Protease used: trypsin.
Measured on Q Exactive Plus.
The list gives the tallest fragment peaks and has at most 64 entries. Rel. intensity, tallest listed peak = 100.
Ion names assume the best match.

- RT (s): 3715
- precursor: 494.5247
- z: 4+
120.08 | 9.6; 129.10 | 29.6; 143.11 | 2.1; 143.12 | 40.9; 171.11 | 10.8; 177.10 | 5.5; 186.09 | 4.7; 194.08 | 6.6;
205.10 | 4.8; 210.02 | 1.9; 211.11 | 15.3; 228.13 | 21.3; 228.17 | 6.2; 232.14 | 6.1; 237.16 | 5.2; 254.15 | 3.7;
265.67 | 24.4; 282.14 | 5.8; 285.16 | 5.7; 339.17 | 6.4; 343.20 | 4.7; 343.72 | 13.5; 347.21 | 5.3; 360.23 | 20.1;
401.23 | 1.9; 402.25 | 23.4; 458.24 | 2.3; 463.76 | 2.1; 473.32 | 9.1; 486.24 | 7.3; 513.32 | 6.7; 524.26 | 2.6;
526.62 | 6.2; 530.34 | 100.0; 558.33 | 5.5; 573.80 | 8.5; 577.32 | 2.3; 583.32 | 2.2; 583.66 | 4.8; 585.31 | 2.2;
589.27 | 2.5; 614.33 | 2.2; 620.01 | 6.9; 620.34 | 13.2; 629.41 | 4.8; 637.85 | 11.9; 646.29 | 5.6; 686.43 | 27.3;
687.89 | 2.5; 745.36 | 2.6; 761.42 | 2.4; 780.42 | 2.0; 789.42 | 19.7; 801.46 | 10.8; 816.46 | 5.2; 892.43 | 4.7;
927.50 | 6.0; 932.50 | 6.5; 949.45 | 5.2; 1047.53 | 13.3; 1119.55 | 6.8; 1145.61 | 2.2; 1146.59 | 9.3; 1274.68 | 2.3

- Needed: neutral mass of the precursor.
  1974.070 Da, obtained as 4 × (m/z − 1.00728).

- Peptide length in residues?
  It has 19 residues.

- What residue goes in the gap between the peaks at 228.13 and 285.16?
  The gap equals 57.03 and corresponds to glycine (G), which has a residue mass of 57.02.

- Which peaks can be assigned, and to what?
  360.23 is y3 | 473.32 is y4 | 237.16 is y4++ | 530.34 is y5 | 265.67 is y5++ | 629.41 is y6 | 686.43 is y7 | 343.72 is y7++ | 801.46 is y8 | 401.23 is y8++ | 932.50 is y9 | 1047.53 is y10 | 524.26 is y10++ | 1146.59 is y11 | 573.80 is y11++ | 1274.68 is y12 | 637.85 is y12++ | 789.42 is y15++ | 526.62 is y15+++ | 583.32 is y17+++ | 228.13 is b2 | 285.16 is b3 | 129.10 is y1-H2O | 513.32 is y5-NH3 | 458.24 is y9-NH3++ | 780.42 is y15-H2O++ | 211.11 is b2-NH3 | 585.31 is b6-NH3 | 143.12 is int GL-CO | 171.11 is int GL | 177.10 is int GF-CO | 186.09 is int QG | 205.10 is int GF | 228.17 is int VK | 120.08 is imm(F)

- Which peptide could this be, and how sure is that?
  VQGLGFVKVN[Deamidated]MDGVGIGRK
Confidence in the match: 99%
Competing matches: none close

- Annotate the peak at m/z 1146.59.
  Identity of m/z 1146.59: y11 - the last 11 residues (VNMDGVGIGRK), charge 1+.

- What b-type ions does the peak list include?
  b2 and b3.